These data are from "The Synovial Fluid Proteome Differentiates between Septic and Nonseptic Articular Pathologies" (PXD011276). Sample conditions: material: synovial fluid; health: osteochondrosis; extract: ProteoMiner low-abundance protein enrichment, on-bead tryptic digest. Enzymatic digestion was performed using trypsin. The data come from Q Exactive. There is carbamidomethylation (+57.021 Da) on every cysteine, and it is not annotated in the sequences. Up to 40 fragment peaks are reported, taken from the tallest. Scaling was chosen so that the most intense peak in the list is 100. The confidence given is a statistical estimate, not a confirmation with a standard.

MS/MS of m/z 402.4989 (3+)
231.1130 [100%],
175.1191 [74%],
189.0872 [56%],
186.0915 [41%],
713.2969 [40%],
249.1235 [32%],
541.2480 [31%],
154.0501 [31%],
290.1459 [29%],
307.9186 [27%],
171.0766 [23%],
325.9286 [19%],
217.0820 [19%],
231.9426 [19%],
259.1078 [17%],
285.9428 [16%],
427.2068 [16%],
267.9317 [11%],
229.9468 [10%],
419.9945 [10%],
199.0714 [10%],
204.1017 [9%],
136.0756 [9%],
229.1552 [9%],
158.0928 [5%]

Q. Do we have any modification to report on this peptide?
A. No modifications to list.

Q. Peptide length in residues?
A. A total of 10 residues.

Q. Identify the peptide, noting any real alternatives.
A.
1. EFSEGDNHDR (confidence 99%)

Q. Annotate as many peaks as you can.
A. y1-NH3 158.0928; y1 175.1191; a2 249.1235; b2-H2O 259.1078; y2 290.1459; y3 427.2068; y4 541.2480; y6 713.2969

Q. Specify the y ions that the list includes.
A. y1, y2, y3, y4 and y6.

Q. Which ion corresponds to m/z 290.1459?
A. mz=290.1459; ion=y2; description=the last 2 residues (DR), charge 1+

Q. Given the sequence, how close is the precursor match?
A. With a calculated m/z of 402.4988, the error comes to +0.3 ppm.